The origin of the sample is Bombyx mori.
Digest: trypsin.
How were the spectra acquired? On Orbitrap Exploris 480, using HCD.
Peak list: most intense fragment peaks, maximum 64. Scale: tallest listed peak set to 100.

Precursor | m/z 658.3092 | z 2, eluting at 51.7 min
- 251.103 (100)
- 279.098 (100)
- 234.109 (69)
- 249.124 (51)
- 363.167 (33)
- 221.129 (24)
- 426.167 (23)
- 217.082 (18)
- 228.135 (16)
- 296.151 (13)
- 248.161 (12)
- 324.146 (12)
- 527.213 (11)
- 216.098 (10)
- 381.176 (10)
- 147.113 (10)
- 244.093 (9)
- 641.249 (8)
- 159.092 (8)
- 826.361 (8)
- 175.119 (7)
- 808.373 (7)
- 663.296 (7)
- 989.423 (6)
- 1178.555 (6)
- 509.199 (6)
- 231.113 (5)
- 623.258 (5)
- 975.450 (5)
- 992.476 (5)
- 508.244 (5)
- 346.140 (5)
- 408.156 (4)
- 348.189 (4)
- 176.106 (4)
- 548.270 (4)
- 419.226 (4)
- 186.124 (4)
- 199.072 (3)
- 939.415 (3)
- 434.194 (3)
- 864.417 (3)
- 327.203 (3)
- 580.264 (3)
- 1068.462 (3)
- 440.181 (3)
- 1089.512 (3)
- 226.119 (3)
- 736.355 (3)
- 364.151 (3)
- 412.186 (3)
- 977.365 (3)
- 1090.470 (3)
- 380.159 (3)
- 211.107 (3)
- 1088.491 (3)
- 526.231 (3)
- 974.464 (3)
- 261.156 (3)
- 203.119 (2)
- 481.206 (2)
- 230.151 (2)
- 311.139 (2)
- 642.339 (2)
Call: HWQQLDMETK
Confidence in the match: high
Lower-ranked matches: nothing close
Formula: C57H86N16O18S | Precursor error: +0.9 ppm | Matched intensity: 15% | Bonds covered: 8 of 9 | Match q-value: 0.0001 | Neutral mass: 1314.604 Da | Order not fixed by the main ion series: L5-D6
Peak identities: 147.11: y1, 159.09: imm. W, 230.15: y2-H2O, 248.16: y2, 296.15: a2, 324.15: b2, 434.19: b3-H2O, 508.24: y4, 580.26: b4, 736.36: y6, 808.37: b6, 864.42: y7, 939.42: b7, 974.46: y8-H2O, 975.45: y8-NH3, 992.48: y8, 1068.46: b8, 1178.56: y9
Looks chimeric with: INVYYNEASGGK [z=2] - 228.14: b2, 261.16: y3, 327.20: b3, 348.19: y4, 419.23: y5, 548.27: y6